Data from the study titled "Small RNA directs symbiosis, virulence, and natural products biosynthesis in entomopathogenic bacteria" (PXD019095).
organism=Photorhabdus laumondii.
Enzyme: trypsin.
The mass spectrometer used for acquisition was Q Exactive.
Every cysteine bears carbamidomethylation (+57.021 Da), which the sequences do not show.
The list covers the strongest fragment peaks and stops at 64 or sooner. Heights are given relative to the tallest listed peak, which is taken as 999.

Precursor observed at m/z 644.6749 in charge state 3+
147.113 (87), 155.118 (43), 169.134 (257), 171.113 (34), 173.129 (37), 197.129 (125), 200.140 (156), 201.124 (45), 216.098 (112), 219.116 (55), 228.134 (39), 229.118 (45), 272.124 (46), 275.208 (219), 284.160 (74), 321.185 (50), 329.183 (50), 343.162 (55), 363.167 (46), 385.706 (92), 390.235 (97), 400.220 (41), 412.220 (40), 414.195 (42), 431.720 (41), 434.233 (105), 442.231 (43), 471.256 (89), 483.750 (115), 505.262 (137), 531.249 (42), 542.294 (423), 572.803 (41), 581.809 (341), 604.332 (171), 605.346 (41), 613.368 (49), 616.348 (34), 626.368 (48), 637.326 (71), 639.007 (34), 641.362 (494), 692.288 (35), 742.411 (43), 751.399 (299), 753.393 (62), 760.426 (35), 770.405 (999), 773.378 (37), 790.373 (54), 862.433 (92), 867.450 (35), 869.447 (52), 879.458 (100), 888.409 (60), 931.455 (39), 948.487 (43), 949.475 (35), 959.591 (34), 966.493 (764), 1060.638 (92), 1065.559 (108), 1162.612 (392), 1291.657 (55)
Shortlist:
- KAEAAAVEPVSQFVDDKK: high, 99%
Mods: none
Elemental formula: C85H138N22O29
Calculated monoisotopic mass: 1931.0000 Da
Error: +1.5 ppm
Matched intensity: 75%
Backbone bonds with an ion: 15 of 17
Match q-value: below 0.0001
From protein: Polymer-forming cytoskeletal protein (GPY51_04770, A0A6L9JKJ5)
Position in protein: 63-80
Protein's organism: Photorhabdus laumondii
Precursor neutral mass: 1931.003 Da
Fragment matches:
y1	147.113
internal PV-CO	169.134
internal AV	171.113
internal PV	197.129
b2	200.140
internal VE-CO	201.124
internal SQ	216.098
internal VE	229.118
internal AEA	272.124
y2	275.208
internal PVS	284.160
b7 2+	321.185
b3	329.183
internal AEAA	343.162
internal SQF	363.167
b8 2+	385.706
y3	390.235
b4	400.220
internal PVSQ	412.220
y7-NH3 2+	431.720
b9 2+	434.233
b5	471.256
y4	505.262
b6	542.294
y10-H2O 2+	572.803
y10 2+	581.809
y5	604.332
a7	613.368
y11-H2O 2+	637.326
b7	641.362
a8	742.411
y6	751.399
b8	770.405
y7-NH3	862.433
b9	867.450
y7	879.458
y9	1065.559
y10	1162.612
y11	1291.657